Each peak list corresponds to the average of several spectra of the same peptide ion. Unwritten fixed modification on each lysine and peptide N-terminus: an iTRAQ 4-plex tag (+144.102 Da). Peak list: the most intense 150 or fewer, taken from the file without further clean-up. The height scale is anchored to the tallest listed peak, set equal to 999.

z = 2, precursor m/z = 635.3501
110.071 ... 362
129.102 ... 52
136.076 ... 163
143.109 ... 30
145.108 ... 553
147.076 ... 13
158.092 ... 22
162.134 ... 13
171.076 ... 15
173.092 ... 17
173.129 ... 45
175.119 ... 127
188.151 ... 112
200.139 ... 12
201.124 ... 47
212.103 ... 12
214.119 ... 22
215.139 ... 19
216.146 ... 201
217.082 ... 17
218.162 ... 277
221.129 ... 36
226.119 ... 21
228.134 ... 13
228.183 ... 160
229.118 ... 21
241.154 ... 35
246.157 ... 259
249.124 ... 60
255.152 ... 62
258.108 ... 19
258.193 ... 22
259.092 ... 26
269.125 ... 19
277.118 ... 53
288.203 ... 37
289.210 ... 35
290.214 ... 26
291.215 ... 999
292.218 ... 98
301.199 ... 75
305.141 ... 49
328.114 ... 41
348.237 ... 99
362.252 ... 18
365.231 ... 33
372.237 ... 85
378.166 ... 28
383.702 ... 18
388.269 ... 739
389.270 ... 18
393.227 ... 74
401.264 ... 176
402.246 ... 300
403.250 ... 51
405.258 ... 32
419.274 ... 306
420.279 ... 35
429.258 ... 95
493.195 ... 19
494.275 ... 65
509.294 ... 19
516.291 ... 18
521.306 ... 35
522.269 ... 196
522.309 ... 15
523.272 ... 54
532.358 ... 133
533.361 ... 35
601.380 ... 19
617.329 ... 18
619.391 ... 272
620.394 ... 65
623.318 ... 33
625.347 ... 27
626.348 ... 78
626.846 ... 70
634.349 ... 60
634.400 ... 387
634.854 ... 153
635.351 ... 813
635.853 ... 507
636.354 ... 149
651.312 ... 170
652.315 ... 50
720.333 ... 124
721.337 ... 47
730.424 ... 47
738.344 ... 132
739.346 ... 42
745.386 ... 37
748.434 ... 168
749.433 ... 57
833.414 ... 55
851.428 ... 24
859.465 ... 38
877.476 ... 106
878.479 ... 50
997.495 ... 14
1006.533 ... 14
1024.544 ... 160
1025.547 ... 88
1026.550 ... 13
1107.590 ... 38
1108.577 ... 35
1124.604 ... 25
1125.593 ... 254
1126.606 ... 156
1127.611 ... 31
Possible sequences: {"TFEESIQK": "very strong, 99%"}
Molecular formula: C51[13C]6H92N12[15N]2O18
Annotated peaks: tag ion (145.11), int(SI-CO) (173.13), int(SI) (201.12), int(ES) (217.08), a1 (218.16), b1 (246.16), int(FE-CO) (249.12), int(EE) (259.09), int(FE) (277.12), y1 (291.22), y1 13C (292.22), a2 (365.23), b2 (393.23), y2-H2O (401.26), y2-NH3 (402.25), y2-NH3 13C (403.25), y2 (419.27), y2 13C (420.28), int(FEES) (493.20), a3 (494.28), b3 (522.27), b3 13C (523.27), y3 (532.36), y3 13C (533.36), y4-H2O (601.38), y4 (619.39), y4 13C (620.39), a4 (623.32), p-H2O++ (626.35), p-H2O++ 13C (626.85), p++ (635.35), p++ 13C (635.85), p++ 13C2 (636.35), b4 (651.31), b4 13C (652.32), b5-H2O (720.33), b5-H2O 13C (721.34), y5-H2O (730.42), b5 (738.34), b5 13C (739.35), y5 (748.43), y5 13C (749.43), b6-H2O (833.41), b6 (851.43), y6-H2O (859.47), y6 (877.48), y6 13C (878.48), y7-H2O (1006.53), y7 (1024.54), y7 13C (1025.55), y7 13C2 (1026.55)

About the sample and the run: This one is from Plasmodium falciparum. Fragmentation method: HCD.